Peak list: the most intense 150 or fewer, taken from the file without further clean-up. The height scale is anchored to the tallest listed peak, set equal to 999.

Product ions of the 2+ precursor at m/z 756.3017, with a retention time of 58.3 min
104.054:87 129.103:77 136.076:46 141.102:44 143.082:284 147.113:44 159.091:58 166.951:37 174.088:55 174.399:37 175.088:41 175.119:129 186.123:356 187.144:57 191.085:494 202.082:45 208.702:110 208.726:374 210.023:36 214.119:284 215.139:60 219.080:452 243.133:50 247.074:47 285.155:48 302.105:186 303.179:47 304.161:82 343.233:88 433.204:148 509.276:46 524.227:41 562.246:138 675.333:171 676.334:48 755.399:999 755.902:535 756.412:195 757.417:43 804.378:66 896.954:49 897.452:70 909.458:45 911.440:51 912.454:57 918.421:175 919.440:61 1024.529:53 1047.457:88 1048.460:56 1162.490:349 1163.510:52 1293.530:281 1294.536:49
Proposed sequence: SMMDENELEEER (99%)
Formula: C58H94N16O27S2
Monoisotopic mass: 1510.5916 Da
Backbone bonds with an ion: 10 of 11
Taxon: Liquorilactobacillus hordei
Order taken from the database: S1-M2
Ions assigned: 175.119 = y1, 304.161 = y2, 433.204 = y3, 562.246 = y4, 675.333 = y5, 804.378 = y6, 918.421 = y7, 1047.457 = y8, 524.227 = y8++, 1162.490 = y9, 1293.530 = y10, 219.080 = b2, 191.085 = a2, 215.139 = int EL-CO, 243.133 = int EL, 247.074 = int MD, 104.054 = immonium M, 676.334 = y5 isotope, 1048.460 = y8 isotope, 1294.536 = y10 isotope

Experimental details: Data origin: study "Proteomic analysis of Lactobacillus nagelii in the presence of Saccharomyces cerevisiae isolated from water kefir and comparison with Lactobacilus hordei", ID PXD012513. The sample: organism: Liquorilactobacillus hordei; strain: TMW 1.1822; material: whole culture cells; treatment: none (single culture); time: 10 hour; medium: water kefir medium. The proteins underwent trypsin digestion. The fragmentation method was HCD, and the measurements were made on Q Exactive HF.